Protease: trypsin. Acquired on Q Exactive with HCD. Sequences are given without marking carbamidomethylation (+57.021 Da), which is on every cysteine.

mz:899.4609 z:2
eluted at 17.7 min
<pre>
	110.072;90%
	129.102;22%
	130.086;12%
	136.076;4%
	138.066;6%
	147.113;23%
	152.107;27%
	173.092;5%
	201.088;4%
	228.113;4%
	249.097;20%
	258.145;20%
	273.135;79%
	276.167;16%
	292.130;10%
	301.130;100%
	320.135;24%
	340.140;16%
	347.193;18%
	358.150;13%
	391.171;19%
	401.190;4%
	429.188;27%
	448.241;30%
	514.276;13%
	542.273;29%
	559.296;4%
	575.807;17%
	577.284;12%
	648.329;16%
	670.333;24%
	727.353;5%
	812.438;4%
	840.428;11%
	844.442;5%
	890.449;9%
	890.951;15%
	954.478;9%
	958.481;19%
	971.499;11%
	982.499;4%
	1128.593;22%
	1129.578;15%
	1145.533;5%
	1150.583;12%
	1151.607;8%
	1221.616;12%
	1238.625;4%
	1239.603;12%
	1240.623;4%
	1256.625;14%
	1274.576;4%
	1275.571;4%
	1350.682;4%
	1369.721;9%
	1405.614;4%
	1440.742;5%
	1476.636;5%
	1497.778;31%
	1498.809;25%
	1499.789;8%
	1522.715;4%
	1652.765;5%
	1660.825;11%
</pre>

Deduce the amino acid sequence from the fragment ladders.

The precursor m/z of 899.4609 at charge 2+ translates to a neutral mass of 1796.907 Da.

y ladder as read from the C-terminus, with water plus a proton (19.018) as the base:
y1 147.113: +128.095 = K
y3 347.193: +200.080 = a gap that could be A + E
y4 448.241: +101.048 = T
y5 577.284: +129.043 = E
y6 648.329: +71.045 = A
y 844.442: +196.113 = a gap that could be P + V
y 958.481: +114.039 = N
y 1128.593: +170.112 = a gap that could be A + V, or G + L/I
y 1369.721: +241.128 = a gap that could be L/I + Q
y 1497.778: +128.057 = a gap that could be Q, or A + G
Last y ion to whole peptide (MH+): 300.14 = a gap that could be H + Y, or N + W

b series, N-terminal end first, starting from the mass of a proton (1.007):
b2 301.130: +300.123 = a gap that could be H + Y, or N + W
b3 358.150: +57.020 = G
b4 429.188: +71.038 = A
b5 542.273: +113.085 = L/I
b6 670.333: +128.060 = Q
b7 727.353: +57.020 = G
b8 840.428: +113.075 = L/I
b9 954.478: +114.050 = N
b 1150.583: +196.105 = a gap that could be P + V
b 1350.682: +200.099 = a gap that could be A + E, or L/I + S, or T + V

From these steps alone: <300.123>GALQGLN<196.105>AET<200.080>K. Leu and Ile weigh the same, so both are written L.

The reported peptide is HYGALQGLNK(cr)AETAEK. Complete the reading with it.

300.123 = HY (calculated 300.122)
196.105 = K(cr) (calculated 196.121)
200.080 = AE (calculated 200.080)
Peptide mass: 1796.906 Da (calculated).

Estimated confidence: 99%
Annotation: 110.072 is immonium H | 129.102 is y1-H2O | 130.086 is y1-NH3 | 136.076 is immonium Y | 147.113 is y1 | 173.092 is internal-TA | 201.088 is internal-AE | 258.145 is y2-H2O | 273.135 is a2 | 292.130 is internal-YGA | 301.130 is b2 | 340.140 is b3-H2O | 347.193 is y3 | 358.150 is b3 | 401.190 is a4 | 429.188 is b4 | 448.241 is y4 | 514.276 is a5 | 542.273 is b5 | 575.807 is b10++ | 577.284 is y5 | 648.329 is y6 | 670.333 is b6 | 727.353 is b7 | 812.438 is a8 | 840.428 is b8 | 844.442 is y7 | 890.449 is precursor-H2O++ | 890.951 is precursor-NH3++ | 954.478 is b9 | 958.481 is y8 | 1128.593 is y10 | 1150.583 is b10 | 1238.625 is y11-H2O | 1239.603 is y11-NH3 | 1350.682 is b12 | 1369.721 is y12 | 1497.778 is y14